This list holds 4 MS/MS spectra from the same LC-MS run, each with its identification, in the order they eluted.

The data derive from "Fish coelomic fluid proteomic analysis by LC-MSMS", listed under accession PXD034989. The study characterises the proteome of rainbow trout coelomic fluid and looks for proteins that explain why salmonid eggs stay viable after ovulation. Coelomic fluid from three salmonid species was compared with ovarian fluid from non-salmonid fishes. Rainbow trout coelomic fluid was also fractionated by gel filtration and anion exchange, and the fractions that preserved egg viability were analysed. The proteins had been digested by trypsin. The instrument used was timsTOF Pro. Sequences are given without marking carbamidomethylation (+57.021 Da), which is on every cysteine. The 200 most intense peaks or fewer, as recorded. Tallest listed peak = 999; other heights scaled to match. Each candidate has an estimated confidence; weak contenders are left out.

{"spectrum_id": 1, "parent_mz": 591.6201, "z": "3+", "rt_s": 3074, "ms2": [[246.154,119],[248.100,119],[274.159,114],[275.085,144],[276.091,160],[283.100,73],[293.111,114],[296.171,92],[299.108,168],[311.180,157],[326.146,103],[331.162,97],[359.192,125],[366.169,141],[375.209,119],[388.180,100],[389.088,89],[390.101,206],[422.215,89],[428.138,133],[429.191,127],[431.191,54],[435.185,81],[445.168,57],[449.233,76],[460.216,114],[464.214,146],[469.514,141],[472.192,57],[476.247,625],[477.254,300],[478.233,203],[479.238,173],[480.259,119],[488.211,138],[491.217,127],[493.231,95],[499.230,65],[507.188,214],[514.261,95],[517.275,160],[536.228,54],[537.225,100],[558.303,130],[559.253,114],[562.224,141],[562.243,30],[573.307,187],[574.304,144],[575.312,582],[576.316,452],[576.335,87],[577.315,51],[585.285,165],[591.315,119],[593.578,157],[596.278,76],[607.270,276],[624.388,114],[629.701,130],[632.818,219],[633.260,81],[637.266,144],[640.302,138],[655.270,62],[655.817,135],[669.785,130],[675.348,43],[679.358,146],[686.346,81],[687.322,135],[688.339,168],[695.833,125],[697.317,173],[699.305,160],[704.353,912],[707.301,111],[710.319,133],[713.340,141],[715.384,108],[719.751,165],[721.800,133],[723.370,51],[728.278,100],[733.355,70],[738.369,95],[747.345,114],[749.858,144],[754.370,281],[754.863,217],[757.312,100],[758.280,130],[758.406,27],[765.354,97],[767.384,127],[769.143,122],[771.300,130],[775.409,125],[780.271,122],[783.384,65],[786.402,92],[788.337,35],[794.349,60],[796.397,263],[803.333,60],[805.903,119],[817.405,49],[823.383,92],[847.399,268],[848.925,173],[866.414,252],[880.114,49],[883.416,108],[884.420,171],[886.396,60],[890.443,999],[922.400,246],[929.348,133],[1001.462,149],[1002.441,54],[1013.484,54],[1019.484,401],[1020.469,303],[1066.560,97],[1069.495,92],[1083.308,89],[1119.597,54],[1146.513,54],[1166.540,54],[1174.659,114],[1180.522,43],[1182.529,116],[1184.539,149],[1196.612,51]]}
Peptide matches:
- YLADKYEWEVTEAR | 0.99
Modifications: none
Calculated monoisotopic mass: 1771.8417 Da
Intensity explained: 33%
Bond coverage: 9 of 13
Order taken from the database: Y1-A3, T11-E12, A13-R14
Peaks accounted for: 246.154 -> y2; 445.168 -> int. EWE; 476.247 -> y4; 477.254 -> y4 iso1; 536.228 -> int. DKYE; 573.307 -> b5-18; 575.312 -> y5; 576.316 -> y5 iso1; 577.315 -> y5 iso2; 640.302 -> b10-18^2; 655.817 -> y10^2; 686.346 -> y6-18; 687.322 -> y6-17; 704.353 -> y6; 713.340 -> y11^2; 754.370 -> b6; 796.397 -> y13-18^2; 883.416 -> b7; 890.443 -> y7; 1001.462 -> y8-18; 1002.441 -> y8-17; 1019.484 -> y8; 1069.495 -> b8; 1180.522 -> b9-18; 1182.529 -> y9

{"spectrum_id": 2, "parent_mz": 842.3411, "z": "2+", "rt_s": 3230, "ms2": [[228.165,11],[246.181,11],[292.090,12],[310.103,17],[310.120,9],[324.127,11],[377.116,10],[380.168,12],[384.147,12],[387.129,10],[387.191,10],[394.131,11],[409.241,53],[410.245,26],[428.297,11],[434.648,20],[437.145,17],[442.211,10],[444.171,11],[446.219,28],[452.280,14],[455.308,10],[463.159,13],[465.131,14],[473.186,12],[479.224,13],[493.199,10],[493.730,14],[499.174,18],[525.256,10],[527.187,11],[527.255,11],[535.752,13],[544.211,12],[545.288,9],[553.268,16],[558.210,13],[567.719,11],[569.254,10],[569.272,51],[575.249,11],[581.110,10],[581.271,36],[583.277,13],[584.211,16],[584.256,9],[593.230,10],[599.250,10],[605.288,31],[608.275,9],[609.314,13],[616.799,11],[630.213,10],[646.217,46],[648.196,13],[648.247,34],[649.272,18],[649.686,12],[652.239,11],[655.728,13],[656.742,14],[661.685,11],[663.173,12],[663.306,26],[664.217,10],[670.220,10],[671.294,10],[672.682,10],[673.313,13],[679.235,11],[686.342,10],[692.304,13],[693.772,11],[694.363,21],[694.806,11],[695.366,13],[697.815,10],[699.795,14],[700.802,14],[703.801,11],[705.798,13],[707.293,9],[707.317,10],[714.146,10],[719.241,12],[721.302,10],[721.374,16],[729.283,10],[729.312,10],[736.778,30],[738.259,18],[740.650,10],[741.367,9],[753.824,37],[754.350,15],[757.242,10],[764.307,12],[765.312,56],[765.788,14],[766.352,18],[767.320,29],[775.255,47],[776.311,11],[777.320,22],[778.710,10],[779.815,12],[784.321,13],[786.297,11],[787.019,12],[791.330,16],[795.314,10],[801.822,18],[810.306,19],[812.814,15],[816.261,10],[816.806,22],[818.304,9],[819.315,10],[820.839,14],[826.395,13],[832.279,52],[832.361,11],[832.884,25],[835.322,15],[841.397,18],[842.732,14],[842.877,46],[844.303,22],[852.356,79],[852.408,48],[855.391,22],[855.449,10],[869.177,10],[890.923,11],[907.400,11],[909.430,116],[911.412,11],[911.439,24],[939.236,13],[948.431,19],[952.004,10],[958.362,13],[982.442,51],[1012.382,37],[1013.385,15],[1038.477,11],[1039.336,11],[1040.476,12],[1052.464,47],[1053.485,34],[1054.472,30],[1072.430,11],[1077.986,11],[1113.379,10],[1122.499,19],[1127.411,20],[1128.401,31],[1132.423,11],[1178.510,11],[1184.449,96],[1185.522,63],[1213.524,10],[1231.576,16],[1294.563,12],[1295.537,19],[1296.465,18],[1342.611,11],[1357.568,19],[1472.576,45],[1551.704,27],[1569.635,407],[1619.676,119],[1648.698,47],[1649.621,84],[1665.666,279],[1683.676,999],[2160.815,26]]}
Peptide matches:
- NPDGDM(ox)EGPWCYVK | 0.99
Modifications: oxidation on M6
Calculated monoisotopic mass: 1682.6705 Da
Intensity explained: 41%
Bond coverage: 11 of 13
Order taken from the database: P9-W10, V13-K14
Peaks accounted for: 246.181 -> y2; 310.103 -> b3-17; 384.147 -> b4; 409.241 -> y3; 410.245 -> y3 iso1; 444.171 -> int. PWC; 499.174 -> b5; 569.272 -> y4; 584.256 -> y9-18^2; 646.217 -> b6; 757.242 -> b7-18; 775.255 -> b7; 776.311 -> y13-18^2; 832.279 -> b8; 852.408 -> y6; 909.430 -> y7; 1038.477 -> y8; 1185.522 -> y9; 1357.568 -> y11; 1472.576 -> y12; 1569.635 -> y13; 1683.676 -> parent

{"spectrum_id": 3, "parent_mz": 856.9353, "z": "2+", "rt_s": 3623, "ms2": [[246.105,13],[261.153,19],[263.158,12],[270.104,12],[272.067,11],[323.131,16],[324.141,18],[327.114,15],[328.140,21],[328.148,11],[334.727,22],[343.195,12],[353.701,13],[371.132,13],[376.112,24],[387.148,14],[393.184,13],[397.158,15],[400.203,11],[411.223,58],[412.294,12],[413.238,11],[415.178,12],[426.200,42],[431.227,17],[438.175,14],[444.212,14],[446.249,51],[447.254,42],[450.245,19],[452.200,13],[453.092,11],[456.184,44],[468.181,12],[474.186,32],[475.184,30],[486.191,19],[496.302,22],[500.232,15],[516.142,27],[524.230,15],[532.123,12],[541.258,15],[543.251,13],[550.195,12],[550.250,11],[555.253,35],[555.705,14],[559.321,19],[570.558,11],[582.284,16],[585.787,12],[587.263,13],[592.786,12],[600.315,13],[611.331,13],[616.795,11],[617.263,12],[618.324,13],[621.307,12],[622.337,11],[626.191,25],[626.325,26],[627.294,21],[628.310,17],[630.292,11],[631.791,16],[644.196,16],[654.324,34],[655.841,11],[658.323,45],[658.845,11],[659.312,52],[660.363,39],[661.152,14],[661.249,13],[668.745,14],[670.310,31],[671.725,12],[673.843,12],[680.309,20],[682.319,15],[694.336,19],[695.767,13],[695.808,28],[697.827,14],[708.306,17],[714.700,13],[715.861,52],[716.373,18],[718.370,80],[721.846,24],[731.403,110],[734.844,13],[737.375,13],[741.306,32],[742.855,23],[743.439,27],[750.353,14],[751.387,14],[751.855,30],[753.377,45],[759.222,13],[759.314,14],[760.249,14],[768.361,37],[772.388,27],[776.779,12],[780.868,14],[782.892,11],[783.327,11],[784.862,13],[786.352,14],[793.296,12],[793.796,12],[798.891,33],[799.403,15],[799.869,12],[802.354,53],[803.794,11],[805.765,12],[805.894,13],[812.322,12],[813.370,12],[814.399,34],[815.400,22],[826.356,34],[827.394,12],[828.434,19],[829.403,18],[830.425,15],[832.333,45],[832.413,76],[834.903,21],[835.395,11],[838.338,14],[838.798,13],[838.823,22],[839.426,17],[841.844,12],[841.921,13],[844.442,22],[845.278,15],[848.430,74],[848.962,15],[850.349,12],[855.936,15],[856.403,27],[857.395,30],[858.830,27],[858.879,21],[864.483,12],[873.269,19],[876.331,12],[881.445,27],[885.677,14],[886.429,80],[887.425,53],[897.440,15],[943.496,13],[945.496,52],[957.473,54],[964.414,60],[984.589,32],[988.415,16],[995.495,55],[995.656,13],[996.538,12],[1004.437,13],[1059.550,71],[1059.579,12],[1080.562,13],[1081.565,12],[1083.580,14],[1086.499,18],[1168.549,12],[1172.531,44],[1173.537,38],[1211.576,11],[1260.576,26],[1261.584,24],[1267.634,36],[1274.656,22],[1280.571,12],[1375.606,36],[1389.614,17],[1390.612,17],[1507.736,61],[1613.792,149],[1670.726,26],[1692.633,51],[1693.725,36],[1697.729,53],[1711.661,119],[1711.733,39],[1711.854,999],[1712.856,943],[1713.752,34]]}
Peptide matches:
- VPGWDVNINPSSSVNK | 0.90
Modifications: none
Calculated monoisotopic mass: 1711.8529 Da
Intensity explained: 28%
Bond coverage: 8 of 15
Order taken from the database: P2-D5, S11-V14, N15-K16
Peaks accounted for: 261.153 -> y2; 343.195 -> y3-17; 555.253 -> b5; 621.307 -> y6; 626.325 -> a6; 628.310 -> y12-18^2; 654.324 -> b6; 718.370 -> y7; 721.846 -> y13-17^2; 750.353 -> b7-18; 768.361 -> b7; 798.891 -> y15-17^2; 814.399 -> y8-18; 815.400 -> y8-18 iso1; 832.413 -> y8; 848.430 -> parent-17^2; 881.445 -> b8; 945.496 -> y9; 995.495 -> b9; 1059.550 -> y10; 1613.792 -> y15; 1712.856 -> parent
Probably co-isolated: VLIESSEAGGDFVTYK/2 at m/z 857.93, with 411.223 -> y3; 772.388 -> y6; 829.403 -> y7; 886.429 -> y8; 1086.499 -> y10; 1173.537 -> y11; 1260.576 -> y12; 1389.614 -> y13

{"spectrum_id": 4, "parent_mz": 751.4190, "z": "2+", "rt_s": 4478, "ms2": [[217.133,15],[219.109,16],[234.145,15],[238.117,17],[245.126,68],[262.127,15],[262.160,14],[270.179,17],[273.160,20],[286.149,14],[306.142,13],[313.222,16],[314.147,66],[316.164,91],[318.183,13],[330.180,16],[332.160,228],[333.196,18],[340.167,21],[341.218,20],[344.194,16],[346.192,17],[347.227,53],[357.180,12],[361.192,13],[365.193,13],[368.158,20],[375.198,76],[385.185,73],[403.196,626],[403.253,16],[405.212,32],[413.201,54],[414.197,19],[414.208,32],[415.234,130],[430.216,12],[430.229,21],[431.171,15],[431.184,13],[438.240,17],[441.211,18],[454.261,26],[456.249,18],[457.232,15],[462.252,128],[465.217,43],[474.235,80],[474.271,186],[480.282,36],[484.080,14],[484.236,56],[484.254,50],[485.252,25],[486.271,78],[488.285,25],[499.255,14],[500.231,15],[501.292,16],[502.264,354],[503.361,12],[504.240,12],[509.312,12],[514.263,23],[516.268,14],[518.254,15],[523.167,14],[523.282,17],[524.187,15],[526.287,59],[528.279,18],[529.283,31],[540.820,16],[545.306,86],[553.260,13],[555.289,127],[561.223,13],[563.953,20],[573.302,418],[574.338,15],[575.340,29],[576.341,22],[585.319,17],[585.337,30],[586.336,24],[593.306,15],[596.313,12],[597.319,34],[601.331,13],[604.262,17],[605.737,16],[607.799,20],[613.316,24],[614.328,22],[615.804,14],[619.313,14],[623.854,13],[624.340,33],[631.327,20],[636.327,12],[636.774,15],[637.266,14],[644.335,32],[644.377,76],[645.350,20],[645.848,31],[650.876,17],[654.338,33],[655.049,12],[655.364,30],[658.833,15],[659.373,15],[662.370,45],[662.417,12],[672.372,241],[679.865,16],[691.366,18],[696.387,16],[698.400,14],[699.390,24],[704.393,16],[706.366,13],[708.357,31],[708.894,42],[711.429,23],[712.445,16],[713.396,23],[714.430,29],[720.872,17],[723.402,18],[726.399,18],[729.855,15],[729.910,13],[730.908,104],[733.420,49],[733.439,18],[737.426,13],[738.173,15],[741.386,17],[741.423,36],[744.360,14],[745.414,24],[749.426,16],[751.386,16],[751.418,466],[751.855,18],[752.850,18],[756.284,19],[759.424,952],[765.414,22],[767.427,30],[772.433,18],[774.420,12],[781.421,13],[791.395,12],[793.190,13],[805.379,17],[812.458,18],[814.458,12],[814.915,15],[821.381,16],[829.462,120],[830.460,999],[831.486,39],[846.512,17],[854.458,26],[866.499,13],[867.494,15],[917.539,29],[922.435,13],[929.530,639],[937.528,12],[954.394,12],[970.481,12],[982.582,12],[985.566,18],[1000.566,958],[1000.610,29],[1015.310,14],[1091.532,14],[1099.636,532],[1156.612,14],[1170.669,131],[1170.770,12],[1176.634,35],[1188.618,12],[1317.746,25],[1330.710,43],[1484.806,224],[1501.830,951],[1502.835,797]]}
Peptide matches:
- SPFAVAVAPSLDLSK | 0.99
Modifications: none
Calculated monoisotopic mass: 1500.8188 Da
Intensity explained: 75%
Bond coverage: 12 of 14
Order taken from the database: S1-P2, S14-K15
Peaks accounted for: 217.133 -> int. PF-28; 234.145 -> y2; 245.126 -> int. PF; 270.179 -> int. VAV; 314.147 -> b3-18; 316.164 -> int. PFA; 318.183 -> int. FAV; 332.160 -> b3; 341.218 -> int. AVAV; 347.227 -> y3; 385.185 -> b4-18; 403.196 -> b4; 413.201 -> int. PSLD; 414.208 -> int. PSLD iso1; 415.234 -> int. PFAV; 462.252 -> y4; 474.271 -> a5; 484.254 -> b5-18; 486.271 -> int. PFAVA; 502.264 -> b5; 526.287 -> int. PSLDL; 545.306 -> a6; 555.289 -> b6-18; 573.302 -> b6; 575.340 -> y5; 576.341 -> y5 iso1; 585.337 -> int. PFAVAV; 613.316 -> int. PSLDLS; 644.377 -> a7; 645.350 -> y6-17; 659.373 -> y13^2; 662.370 -> y6; 672.372 -> b7; 699.390 -> y14-17^2; 751.418 -> parent^2; 759.424 -> y7; 812.458 -> y8-18; 830.460 -> y8; 929.530 -> y9; 1000.566 -> y10; 1099.636 -> y11; 1170.669 -> y12; 1317.746 -> y13; 1501.830 -> parent; 1502.835 -> parent iso1